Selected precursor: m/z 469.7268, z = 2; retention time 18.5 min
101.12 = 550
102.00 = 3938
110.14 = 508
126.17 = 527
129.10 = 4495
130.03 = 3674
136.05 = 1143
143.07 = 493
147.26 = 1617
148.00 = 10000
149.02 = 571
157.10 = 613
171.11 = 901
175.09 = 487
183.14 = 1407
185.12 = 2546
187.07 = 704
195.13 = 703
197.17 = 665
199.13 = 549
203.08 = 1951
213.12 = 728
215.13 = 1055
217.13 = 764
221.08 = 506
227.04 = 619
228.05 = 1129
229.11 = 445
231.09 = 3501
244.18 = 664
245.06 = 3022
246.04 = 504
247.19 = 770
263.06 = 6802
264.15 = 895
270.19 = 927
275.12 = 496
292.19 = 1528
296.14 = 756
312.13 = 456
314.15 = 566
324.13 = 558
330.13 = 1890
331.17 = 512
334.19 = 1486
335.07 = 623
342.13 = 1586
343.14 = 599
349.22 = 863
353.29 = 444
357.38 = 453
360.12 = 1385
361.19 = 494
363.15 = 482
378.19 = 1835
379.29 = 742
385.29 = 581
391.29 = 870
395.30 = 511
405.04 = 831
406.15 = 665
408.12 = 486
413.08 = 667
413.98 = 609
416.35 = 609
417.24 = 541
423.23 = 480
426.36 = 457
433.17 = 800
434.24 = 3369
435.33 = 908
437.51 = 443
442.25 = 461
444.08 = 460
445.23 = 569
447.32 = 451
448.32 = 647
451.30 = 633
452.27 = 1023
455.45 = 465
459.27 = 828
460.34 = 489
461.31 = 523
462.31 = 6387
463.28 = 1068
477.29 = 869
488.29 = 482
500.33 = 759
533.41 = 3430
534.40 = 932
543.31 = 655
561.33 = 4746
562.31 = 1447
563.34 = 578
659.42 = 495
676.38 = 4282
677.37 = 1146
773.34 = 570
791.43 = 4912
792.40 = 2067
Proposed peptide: KYGIVDN(+0.98)E, 99%
Modifications: deamidation on N7 | Backbone bonds with an ion: 6 of 7 | From protein: Large ribosomal subunit protein bL31 (rpmE, B8I1M9) | Residues: 62-69 | Organism: Ruminiclostridium cellulolyticum | Precursor neutral mass: 937.439 Da | Order not shown by the fragments: K1-Y2
Fragment assignments:
a1 101.12
imm. Y 136.05
y1 148.00
y2-H2O 245.06
y2 263.06
b2-NH3 275.12
b2 292.19
b3 349.22
y3-H2O 360.12
y3 378.19
b4-NH3 445.23
b4 462.31
b4 isotope 463.28
y4 477.29
b5-H2O 543.31
b5 561.33
b5 isotope 562.31
b6-NH3 659.42
b6 676.38
b6 isotope 677.37
b7-H2O 773.34
b7 791.43

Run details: Conditions of this sample: organism: Ruminiclostridium cellulolyticum + Desulfovibrio vulgaris + Methanospirillum hungatei + Methanosaeta concilii; strain: H10 + Hildenborough + JF-1 + GP6; material: cells (quad-culture cell pellet); medium: modified VM medium with 10 g/L cellulose. Digestion: trypsin. Run on LTQ Orbitrap Elite, fragmented with HCD. MS2 resolution: low (0.5 m/z tolerance).